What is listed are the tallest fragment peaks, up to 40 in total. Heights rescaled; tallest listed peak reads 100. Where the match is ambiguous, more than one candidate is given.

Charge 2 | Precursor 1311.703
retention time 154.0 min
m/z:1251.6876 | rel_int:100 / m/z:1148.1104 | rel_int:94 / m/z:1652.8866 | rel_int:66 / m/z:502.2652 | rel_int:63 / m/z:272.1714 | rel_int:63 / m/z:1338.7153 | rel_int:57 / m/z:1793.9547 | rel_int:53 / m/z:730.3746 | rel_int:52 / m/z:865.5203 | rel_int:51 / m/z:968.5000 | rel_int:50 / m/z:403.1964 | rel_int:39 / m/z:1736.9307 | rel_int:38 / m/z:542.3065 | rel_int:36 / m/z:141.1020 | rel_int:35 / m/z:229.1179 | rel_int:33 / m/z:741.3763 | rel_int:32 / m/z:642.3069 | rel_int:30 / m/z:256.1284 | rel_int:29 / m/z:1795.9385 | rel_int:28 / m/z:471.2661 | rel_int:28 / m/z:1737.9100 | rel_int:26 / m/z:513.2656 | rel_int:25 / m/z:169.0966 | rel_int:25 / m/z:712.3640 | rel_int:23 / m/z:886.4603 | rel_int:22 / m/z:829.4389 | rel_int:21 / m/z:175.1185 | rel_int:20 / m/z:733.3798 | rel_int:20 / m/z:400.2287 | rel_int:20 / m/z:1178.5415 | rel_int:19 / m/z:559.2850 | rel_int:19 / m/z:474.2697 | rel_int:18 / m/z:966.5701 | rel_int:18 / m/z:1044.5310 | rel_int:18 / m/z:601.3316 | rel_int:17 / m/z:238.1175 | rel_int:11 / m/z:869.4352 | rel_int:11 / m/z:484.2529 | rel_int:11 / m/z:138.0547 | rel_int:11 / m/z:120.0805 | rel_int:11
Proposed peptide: VEVPGTFVGPSTLSPGMTPLLAAQPR - 99%
Mods: none
Share of listed intensity explained: 67%
Bonds covered: 14 of 25
Organism: Homo sapiens
Neutral mass: 2621.391 Da
Order taken from the database: V1-E2, P4-F7, P10-L13, P15-M17, P19-L21
Fragment ions:
* 175.1185 = y(1)
* 272.1714 = y(2)
* 400.2287 = y(3)
* 471.2661 = y(4)
* 542.3065 = y(5)
* 865.5203 = y(8)
* 966.5701 = y(9)
* 1251.6876 = y(12)
* 1338.7153 = y(13)
* 1736.9307 = y(17)
* 1793.9547 = y(18)
* 1148.1104 = y(23) 2+
* 229.1179 = b(2)
* 730.3746 = b(7)
* 829.4389 = b(8)
* 886.4603 = b(9)
* 712.3640 = b(7)-H2O
* 238.1175 = int. PGT-H2O
* 256.1284 = int. PGT
* 403.1964 = int. PGTF
* 502.2652 = int. PGTFV
* 559.2850 = int. PGTFVG
* 120.0805 = imm(F)

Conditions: The sample comes from Homo sapiens. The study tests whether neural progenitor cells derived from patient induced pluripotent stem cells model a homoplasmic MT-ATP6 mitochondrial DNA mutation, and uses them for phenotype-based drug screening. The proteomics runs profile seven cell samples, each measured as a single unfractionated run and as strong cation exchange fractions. Recorded for this sample: method: strong cation exchange fractionation; extract: strong cation exchange peptide fraction; fraction: SCX fraction 4. Proteins were cut into peptides with trypsin. Precursors were fragmented using HCD.